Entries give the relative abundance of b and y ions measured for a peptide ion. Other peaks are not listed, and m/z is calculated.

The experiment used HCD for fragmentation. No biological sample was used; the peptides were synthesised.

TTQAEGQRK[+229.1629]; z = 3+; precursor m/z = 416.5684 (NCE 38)
203.1026	14	b_2
359.2321	63	y_4^2+
376.2757	32	y_1
423.7534	23	y_5^2+
459.2719	100	y_6^2+
523.3012	84	y_7^2+
573.8251	30	y_8^2+

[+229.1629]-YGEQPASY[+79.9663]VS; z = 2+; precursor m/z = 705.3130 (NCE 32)
106.0499	3	y_1
205.1183	100	y_2
393.2336	2	b_1
450.2550	1	b_2
579.2976	8	b_3
703.2698	3	y_6
707.3562	100	b_4
804.4089	2	b_5
875.4460	14	b_6
962.4781	8	b_7
1205.5077	4	b_8

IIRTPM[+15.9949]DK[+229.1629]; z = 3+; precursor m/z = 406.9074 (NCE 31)
227.1754	4	b_2
242.6657	2	b_4^2+
291.1921	6	b_5^2+
368.1991	8	y_4^2+
376.2757	37	y_1
383.2765	3	b_3
418.7229	1	y_5^2+
484.3242	9	b_4
491.3027	29	y_2
496.7735	74	y_6^2+
553.3155	100	y_7^2+
638.3381	4	y_3
728.4124	2	b_6
735.3909	3	y_4
836.4385	1	y_5

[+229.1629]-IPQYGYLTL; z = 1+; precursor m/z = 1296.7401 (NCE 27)
343.2543	45	b_1
440.3070	2	b_2
568.3656	13	b_3
729.3818	5	y_6
731.4290	21	b_4
788.4504	10	b_5
951.5137	21	b_6
954.4931	100	y_8
1064.5978	29	b_7
1165.6455	20	b_8

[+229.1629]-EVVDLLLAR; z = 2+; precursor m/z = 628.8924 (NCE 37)
175.1190	48	y_1
246.1561	6	y_2
359.2128	33	b_1
458.2812	23	b_2
472.3242	5	y_4
557.3496	12	b_3
585.4083	90	y_5
672.3766	100	b_4
700.4352	9	y_6
785.4606	60	b_5
799.5036	12	y_7
898.5720	59	y_8
1011.6288	10	b_7
1082.6659	7	b_8

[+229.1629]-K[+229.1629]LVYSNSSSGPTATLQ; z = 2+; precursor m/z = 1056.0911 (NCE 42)
147.0764	52	y_1
260.1605	19	y_2
587.4281	100	b_1
669.3951	30	b_8^2+
700.5121	66	b_2
712.9111	19	b_9^2+
741.4219	29	b_10^2+
789.9482	4	b_11^2+
799.5806	57	b_3
840.4720	5	b_12^2+
962.6439	24	b_4
1049.6759	11	b_5
1163.7189	21	b_6
1250.7509	8	b_7
1337.7830	8	b_8
1424.8149	5	b_9
1481.8364	6	b_10

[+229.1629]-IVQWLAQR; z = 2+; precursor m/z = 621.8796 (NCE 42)
175.1190	80	y_1
303.1775	9	y_2
343.2543	69	b_1
374.2146	15	y_3
442.3227	45	b_2
487.2987	13	y_4
570.3813	100	b_3
673.3780	15	y_5
756.4606	47	b_4
801.4366	16	y_6
869.5446	18	b_5
900.5050	33	y_7
940.5817	8	b_6

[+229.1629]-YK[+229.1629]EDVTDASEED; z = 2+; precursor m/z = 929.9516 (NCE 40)
134.0448	8	y_1
263.0874	2	y_2
393.2336	6	b_1
597.8422	9	b_6^2+
655.3557	100	b_7^2+
690.8742	18	b_8^2+
734.3902	8	b_9^2+
750.4915	3	b_2
798.9115	3	b_10^2+
863.4328	1	b_11^2+
879.5340	3	b_3
994.5610	20	b_4
1093.6294	3	b_5
1194.6770	2	b_6
1309.7040	11	b_7
1380.7411	1	b_8

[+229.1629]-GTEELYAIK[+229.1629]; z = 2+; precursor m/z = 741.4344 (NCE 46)
287.1917	19	b_1
376.2757	32	y_1
388.2393	15	b_2
489.3598	10	y_2
517.2819	43	b_3
560.3969	11	y_3
646.3245	100	b_4
723.4603	7	y_4
759.4086	39	b_5
836.5443	2	y_5
922.4719	19	b_6
993.5090	6	b_7